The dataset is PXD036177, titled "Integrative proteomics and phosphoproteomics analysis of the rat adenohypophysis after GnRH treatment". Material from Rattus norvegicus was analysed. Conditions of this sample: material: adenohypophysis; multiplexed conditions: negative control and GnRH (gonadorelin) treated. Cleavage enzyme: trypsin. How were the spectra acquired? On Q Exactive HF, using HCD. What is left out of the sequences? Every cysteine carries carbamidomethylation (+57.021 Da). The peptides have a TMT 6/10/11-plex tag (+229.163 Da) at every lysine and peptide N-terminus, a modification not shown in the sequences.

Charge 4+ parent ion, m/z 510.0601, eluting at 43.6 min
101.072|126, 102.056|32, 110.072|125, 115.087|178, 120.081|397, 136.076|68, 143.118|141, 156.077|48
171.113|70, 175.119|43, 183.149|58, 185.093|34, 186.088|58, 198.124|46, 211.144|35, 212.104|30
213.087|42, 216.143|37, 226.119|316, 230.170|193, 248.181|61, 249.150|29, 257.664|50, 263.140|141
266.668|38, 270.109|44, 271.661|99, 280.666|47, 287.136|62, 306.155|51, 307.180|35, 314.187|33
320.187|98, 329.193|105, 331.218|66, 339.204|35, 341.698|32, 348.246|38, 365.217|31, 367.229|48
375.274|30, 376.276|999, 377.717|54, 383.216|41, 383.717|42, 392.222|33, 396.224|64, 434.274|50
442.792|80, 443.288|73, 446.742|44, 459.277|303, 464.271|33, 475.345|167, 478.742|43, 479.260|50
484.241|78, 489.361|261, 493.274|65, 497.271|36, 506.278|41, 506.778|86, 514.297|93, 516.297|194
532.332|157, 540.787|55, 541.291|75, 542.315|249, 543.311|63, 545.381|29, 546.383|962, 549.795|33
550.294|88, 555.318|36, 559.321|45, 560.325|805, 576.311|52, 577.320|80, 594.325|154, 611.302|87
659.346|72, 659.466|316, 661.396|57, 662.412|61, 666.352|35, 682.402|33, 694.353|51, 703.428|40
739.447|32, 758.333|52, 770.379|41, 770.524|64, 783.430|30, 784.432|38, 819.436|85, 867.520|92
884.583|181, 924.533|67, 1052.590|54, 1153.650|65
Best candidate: TQTPPLGQTPQLGLK (prob. 99%)
Mods: only the fixed ones; Formula: C86[13C]8H159N21[15N]2O26; Mass error: +3.8 ppm; Bonds covered: 11 of 14; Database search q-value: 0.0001; Stretches of unproven order: P4-L6, P10-Q11
Annotated peaks:
y1+ 376.276
y3+ 546.383
b3+ 560.325
int. PQ 226.119
y4+ 659.466
b2+ 459.277
y2+ 489.361
b3-H2O+ 542.315
tag ion 230.170
y6+ 884.583
a3+ 532.332
int. PPLGQT 594.325
int. LG-CO 143.118
immonium Q 101.072
b6+ 867.520
y6++ 442.792
int. LG 171.113
b7+ 924.533
b1+ 331.218
int. PPLGQ 493.274
b9+ 1153.650
int. PLGQ 396.224
int. GQT 287.136
int. GQ 186.088
int. PL-CO 183.149
b8+ 1052.590
y6-NH3++ 434.274
int. PQ-CO 198.124
int. PLGQT 497.271
int. PQL 339.204
int. PL 211.144
y12++ 739.447
int. PPLG 365.217